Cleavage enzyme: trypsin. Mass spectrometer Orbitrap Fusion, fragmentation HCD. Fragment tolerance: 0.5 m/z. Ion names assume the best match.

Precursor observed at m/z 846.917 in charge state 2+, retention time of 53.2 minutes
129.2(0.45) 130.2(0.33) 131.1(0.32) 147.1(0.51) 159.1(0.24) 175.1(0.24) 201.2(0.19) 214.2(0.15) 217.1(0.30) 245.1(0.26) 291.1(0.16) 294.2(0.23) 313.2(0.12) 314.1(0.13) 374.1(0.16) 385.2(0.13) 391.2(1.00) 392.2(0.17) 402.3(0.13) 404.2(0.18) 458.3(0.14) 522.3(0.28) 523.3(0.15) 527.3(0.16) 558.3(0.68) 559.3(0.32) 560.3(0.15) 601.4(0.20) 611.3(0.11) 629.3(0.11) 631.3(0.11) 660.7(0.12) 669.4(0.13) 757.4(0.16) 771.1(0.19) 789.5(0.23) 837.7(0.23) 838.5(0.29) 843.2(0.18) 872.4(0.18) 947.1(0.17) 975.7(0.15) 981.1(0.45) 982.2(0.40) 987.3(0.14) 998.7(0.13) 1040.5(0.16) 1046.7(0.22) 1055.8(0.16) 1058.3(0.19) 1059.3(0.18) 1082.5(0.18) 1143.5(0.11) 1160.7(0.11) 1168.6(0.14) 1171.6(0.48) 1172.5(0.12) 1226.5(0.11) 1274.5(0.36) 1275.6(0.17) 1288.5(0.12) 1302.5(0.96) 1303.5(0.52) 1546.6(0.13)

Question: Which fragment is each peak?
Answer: 147.1 [y1], 294.2 [y2], 391.2 [y3], 522.3 [y4], 611.3 [y10(2+)], 789.5 [y13(2+)], 245.1 [b2], 374.1 [b3], 601.4 [b5], 757.4 [b6], 872.4 [b7], 1058.3 [b9], 1171.6 [b10], 1302.5 [b11], 1546.6 [b13], 129.2 [y1-18], 402.3 [y7-18(2+)], 1040.5 [b9-18], 217.1 [a2], 1143.5 [a10], 392.2 [y3 iso1], 1172.5 [b10 iso1], 1303.5 [b11 iso1]

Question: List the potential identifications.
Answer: DEEVQRDVSIMPFK - very strong

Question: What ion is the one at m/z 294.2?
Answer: Identity of m/z 294.2: y2 - the last 2 residues (FK), charge 1+.

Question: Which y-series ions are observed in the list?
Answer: y1, y2, y3, y4, y10 and y13.